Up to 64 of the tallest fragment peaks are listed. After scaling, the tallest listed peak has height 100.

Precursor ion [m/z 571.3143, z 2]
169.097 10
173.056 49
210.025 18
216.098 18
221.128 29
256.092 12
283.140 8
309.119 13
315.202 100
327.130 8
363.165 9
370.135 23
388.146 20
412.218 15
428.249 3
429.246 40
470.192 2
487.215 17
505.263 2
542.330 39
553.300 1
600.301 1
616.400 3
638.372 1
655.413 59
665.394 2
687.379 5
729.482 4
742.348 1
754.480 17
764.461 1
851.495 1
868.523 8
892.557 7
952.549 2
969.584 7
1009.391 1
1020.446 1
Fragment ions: y3 +PAK 315.202; y4 +N 429.246; y5 +L 542.330; y6 +L 655.413; y7 +V 754.480; y8 +N 868.523; b1 +[Carbamyl]-E 173.056; b3 +TN 388.146; b4 +V 487.215; b5 +L 600.301; y4-17 412.218; y8-17 851.495; y9-17 952.549; b2-18 256.092; b3-18 370.135; b4-17 470.192; PA internal 169.097; TN internal 216.098; NPA internal 283.140; TNVL internal 428.249
Plausible peptides:
1. [Carbamyl]-ETNVLLNPAK: 0.90
Mods: carbamylation on the N-terminus | Formula: C49H84N14O17 | Calculated monoisotopic mass: 1140.6139 Da | Mass error: +0.1 ppm | Backbone bonds with an ion: 7 of 9 | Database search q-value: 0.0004 | Order not fixed by the main ion series: P8-K10

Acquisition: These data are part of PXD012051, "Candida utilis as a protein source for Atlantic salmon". Sample species: Salmo salar. Sample details: material: blood plasma. Proteolytic enzyme: trypsin. MS instrument: Q Exactive.